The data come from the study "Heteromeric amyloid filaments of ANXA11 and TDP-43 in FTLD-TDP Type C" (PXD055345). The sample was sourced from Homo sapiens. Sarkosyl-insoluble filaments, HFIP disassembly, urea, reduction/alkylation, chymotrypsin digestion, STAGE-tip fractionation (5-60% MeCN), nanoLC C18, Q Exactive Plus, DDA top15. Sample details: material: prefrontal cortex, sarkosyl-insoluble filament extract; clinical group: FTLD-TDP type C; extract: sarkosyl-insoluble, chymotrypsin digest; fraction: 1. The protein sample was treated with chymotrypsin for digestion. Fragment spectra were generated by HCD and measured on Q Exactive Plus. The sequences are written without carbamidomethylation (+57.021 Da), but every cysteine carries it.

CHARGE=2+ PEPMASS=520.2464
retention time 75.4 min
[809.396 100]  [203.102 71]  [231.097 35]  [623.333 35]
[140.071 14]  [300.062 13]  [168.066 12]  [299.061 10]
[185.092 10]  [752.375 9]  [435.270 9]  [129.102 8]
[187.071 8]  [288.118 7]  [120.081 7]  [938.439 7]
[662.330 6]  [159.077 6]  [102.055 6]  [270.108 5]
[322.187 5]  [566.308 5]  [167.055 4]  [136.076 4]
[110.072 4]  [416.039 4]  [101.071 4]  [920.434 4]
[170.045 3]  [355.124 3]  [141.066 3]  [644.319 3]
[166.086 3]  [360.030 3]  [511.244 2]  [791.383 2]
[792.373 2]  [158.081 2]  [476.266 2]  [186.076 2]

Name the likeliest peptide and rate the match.
- TEGEGMLRF (prob. 99%)

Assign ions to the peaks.
- immonium E, 102.055
- immonium F, 120.081
- internal EG-CO, 159.077
- y1+, 166.086
- internal EG, 187.071
- a2+, 203.102
- b2+, 231.097
- b3-H2O+, 270.108
- b3+, 288.118
- y2+, 322.187
- y3+, 435.270
- p-H2O++, 511.244
- y4+, 566.308
- y5+, 623.333
- y6+, 752.375
- y7-H2O+, 791.383
- y7-NH3+, 792.373
- y7+, 809.396
- y8-H2O+, 920.434
- y8+, 938.439